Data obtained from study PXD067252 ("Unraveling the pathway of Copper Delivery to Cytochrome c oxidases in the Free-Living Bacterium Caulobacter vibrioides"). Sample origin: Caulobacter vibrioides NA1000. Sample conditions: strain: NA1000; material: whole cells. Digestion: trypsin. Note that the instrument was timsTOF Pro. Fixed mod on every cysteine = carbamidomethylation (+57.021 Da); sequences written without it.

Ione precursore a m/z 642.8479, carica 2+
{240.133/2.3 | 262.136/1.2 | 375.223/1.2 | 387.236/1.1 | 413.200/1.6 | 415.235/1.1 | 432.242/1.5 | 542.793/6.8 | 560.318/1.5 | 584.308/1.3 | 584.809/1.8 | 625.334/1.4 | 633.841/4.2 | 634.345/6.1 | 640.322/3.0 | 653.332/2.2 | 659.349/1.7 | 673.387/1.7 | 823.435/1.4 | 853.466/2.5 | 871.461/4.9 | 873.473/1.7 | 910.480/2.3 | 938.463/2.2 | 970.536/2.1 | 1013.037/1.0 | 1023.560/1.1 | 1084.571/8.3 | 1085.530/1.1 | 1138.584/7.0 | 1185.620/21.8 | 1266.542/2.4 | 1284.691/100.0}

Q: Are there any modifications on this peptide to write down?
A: Nope.

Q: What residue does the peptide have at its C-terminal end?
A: Lysine (K)

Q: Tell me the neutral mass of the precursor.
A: It is 1283.681 Da, since (m/z − 1.00728) × 2 gives that value.

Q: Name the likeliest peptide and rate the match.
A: VTGGVGRPEGLDK
Match confidence: 0.99

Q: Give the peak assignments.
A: b3-H2O+ at 240.13; y2+ at 262.14; y3+ at 375.22; y4+ at 432.24; y11++ at 542.79; y12-H2O++ at 584.31; y12-NH3++ at 584.81; parent-H2O++ at 633.84; parent-NH3++ at 634.35; y6-H2O+ at 640.32; b9+ at 853.47; y8+ at 871.46; b10+ at 910.48; y9+ at 970.54; b11+ at 1023.56; y11+ at 1084.57; b12+ at 1138.58; y12+ at 1185.62; parent+ at 1284.69

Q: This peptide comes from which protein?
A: Aldehyde dehydrogenase (CCNA_00424, A0A0H3C6U9), residues 344 to 356.